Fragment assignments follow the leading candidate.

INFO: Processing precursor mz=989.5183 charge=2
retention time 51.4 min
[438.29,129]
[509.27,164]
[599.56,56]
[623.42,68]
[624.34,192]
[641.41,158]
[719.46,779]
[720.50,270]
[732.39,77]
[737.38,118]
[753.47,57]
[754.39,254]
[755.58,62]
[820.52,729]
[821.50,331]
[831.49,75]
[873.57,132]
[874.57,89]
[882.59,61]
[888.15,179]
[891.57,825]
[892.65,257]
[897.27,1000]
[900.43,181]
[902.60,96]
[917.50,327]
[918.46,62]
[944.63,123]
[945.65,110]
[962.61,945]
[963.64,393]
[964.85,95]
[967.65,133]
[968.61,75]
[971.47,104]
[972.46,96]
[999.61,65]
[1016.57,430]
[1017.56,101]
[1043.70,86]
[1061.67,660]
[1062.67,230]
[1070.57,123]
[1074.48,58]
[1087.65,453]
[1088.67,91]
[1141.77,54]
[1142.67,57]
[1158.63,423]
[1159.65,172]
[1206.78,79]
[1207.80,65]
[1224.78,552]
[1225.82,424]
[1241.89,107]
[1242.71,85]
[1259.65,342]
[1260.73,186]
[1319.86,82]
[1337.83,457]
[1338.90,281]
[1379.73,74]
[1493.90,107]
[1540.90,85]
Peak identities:
y3 438.29
y4 509.27
y6 719.46
y7 820.52
y8 891.57
y9 962.61
y10 1061.67
y11 1224.78
y12 1337.83
y14 1493.90
y17++ 897.27
b7 641.41
b8 754.39
b9 917.50
b10 1016.57
b11 1087.65
b12 1158.63
b13 1259.65
b16 1540.90
y8-H2O 873.57
y9-H2O 944.63
y10-H2O 1043.70
y11-H2O 1206.78
y12-H2O 1319.86
y17-H2O++ 888.15
b7-H2O 623.42
b7-NH3 624.34
b8-NH3 737.38
b9-NH3 900.43
b10-NH3 999.61
b11-NH3 1070.57
y6 isotope 720.50
b8 isotope 755.58
y7 isotope 821.50
y8 isotope 892.65
b9 isotope 918.46
y9 isotope 963.64
b10 isotope 1017.56
y10 isotope 1062.67
b11 isotope 1088.67
b12 isotope 1159.65
y11-H2O isotope 1207.80
y11 isotope 1225.82
b13 isotope 1260.73
y12 isotope 1338.90
Top hit: ANPSDGVLYVAATPLAYQK (confident)
Modified residues: none
Molecular formula: C90H140N22O28
Share of listed intensity explained: 89%
Bond coverage: 11 of 18
Protein: Mitochondrial RNA binding complex 1 subunit (Tb03.30P12.500, Q57ZC9)
Protein positions: 123-141
Observed mass: 1977.022 Da

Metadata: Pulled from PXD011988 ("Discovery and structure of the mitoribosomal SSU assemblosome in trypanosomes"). The sample was obtained from Trypanosoma brucei brucei TREU927. Sample details: strain: TREU927; material: affinity-purified mitoribosomal small subunit assembly intermediate. Proteins were proteolysed with trypsin. The data come from LTQ Orbitrap Elite. Expect fragment mass errors of up to 0.5 m/z.